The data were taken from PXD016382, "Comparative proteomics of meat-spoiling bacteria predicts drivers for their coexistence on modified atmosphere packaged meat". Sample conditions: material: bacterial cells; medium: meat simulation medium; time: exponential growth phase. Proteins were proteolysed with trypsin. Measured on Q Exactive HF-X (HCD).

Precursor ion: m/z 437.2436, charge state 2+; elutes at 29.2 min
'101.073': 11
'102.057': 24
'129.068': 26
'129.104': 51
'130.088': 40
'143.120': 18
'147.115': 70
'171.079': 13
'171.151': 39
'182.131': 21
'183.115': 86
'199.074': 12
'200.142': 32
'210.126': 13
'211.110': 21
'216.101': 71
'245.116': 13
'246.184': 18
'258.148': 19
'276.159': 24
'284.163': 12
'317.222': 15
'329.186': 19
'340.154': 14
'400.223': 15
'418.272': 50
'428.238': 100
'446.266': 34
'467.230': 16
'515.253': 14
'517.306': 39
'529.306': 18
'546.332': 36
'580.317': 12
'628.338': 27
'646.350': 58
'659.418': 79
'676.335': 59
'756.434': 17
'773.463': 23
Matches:
  QVEAGLEK [almost certain, 99%]
Modified residues: none; Theoretical neutral mass: 872.4603 Da; Matched intensity: 51%; Cleavages seen: 5 of 7; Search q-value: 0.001; Precursor neutral mass: 872.473 Da; Termini: one end was not made by the enzyme; Order not shown by the fragments: Q1-V2, G5-L6
Marked peaks: 147.115 is y1+, 276.159 is y2+, 446.266 is y4+, 517.306 is y5+, 646.350 is y6+, 129.104 is y1-H2O+, 130.088 is y1-NH3+, 258.148 is y2-H2O+, 628.338 is y6-H2O+, 210.126 is b2-H2O+, 211.110 is b2-NH3+, 340.154 is b3-NH3+, 467.230 is b5-H2O+, 580.317 is b6-H2O+, 101.073 is a1+, 200.142 is a2+, 329.186 is a3+, 428.238 is parent-H2O++, 129.068 is int. AG, 102.057 is imm. E